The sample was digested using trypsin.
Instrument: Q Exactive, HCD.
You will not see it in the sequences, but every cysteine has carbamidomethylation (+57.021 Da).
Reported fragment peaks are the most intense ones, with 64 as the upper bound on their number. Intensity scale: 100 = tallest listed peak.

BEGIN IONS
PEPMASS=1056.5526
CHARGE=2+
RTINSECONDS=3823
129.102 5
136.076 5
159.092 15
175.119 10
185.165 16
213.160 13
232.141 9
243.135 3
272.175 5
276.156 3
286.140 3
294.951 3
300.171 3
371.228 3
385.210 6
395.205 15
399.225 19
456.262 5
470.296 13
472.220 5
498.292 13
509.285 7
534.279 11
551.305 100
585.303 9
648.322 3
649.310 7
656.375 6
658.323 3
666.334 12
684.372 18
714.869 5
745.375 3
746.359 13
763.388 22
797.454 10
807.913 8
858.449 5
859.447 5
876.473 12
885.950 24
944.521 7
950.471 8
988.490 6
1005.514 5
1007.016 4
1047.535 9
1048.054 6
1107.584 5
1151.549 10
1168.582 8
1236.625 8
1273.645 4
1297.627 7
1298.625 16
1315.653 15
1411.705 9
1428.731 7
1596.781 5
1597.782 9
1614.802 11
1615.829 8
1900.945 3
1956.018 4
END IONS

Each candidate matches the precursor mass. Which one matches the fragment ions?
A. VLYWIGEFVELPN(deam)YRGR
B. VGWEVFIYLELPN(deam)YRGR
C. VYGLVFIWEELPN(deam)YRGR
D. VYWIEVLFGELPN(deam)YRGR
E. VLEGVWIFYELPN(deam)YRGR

Option: E; peptide: VLEGVWIFYELPN(deam)YRGR.

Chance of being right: 0.99
Assignments: 551.305 y4, 885.950 y14(2+), 763.388 y6, 399.225 b4, 684.372 b6, 185.165 a2, 1298.625 y10-NH3, 159.092 W immonium, 1315.653 y10, 213.160 b2, 470.296 a5, 746.359 y6-NH3, 498.292 b5, 876.473 y7, 666.334 y5, 534.279 y4-NH3, 1614.802 y12, 1151.549 y9-NH3, 175.119 y1, 797.454 b7, 232.141 y2, 1597.782 y12-NH3, 1411.705 y11-NH3, 1047.535 precursor-H2O(2+), 950.471 y15(2+), 807.913 y12(2+), 1236.625 b10, 1168.582 y9, 649.310 y5-NH3, 1428.731 y11, 1297.627 y10-H2O, 944.521 b8, 656.375 a6, 988.490 y8-NH3, 136.076 Y immonium, 272.175 internal-WI-CO, 472.220 internal-EGVW, 714.869 y11(2+), 456.262 internal-GVWI, 1596.781 y12-H2O, 859.447 y7-NH3, 1005.514 y8, 1107.584 b9, 1007.016 y16(2+), 286.140 internal-EGV, 371.228 a4, 243.135 internal-LE, 658.323 y10(2+), 300.171 internal-WI